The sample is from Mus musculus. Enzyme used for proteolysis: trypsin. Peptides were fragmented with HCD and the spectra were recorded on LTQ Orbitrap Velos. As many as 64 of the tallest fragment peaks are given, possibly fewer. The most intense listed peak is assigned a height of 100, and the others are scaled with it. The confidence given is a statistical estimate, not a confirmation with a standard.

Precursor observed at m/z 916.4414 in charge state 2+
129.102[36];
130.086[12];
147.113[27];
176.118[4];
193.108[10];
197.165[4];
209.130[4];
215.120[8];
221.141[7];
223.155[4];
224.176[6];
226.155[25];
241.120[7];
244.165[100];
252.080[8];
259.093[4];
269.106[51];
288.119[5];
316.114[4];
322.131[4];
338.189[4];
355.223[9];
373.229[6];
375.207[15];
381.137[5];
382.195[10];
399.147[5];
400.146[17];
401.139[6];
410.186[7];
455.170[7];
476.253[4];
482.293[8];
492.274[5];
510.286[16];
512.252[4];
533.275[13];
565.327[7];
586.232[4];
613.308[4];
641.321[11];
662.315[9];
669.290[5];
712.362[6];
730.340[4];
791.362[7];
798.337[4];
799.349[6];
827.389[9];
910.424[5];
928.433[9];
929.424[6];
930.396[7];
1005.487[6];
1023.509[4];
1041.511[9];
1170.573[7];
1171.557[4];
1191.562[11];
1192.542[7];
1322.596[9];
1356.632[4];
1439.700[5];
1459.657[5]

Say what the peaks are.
[(147.113, "y1"), (244.165, "y2"), (375.207, "y3"), (476.253, "y4"), (533.275, "y5"), (662.315, "y6"), (791.362, "y7"), (1005.487, "y9"), (1191.562, "y11"), (1322.596, "y12"), (1459.657, "y13"), (730.340, "y13++"), (373.229, "b3"), (510.286, "b4"), (641.321, "b5"), (712.362, "b6"), (827.389, "b7"), (928.433, "b8"), (1041.511, "b9"), (1170.573, "b10"), (1356.632, "b12"), (129.102, "y1-H2O"), (130.086, "y1-NH3"), (226.155, "y2-H2O"), (224.176, "b2-H2O"), (355.223, "b3-H2O"), (492.274, "b4-H2O"), (910.424, "b8-H2O"), (1023.509, "b9-H2O"), (512.252, "b9-H2O++"), (482.293, "a4"), (259.093, "internal EE"), (269.106, "internal MH"), (288.119, "internal ADT"), (316.114, "internal EEG"), (400.146, "internal MHM"), (455.170, "internal HMAD")]

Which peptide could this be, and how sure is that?
  KLMHMADTIEEGTMPK | 0.99

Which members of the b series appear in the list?
b3, b4, b5, b6, b7, b8, b9, b10 and b12.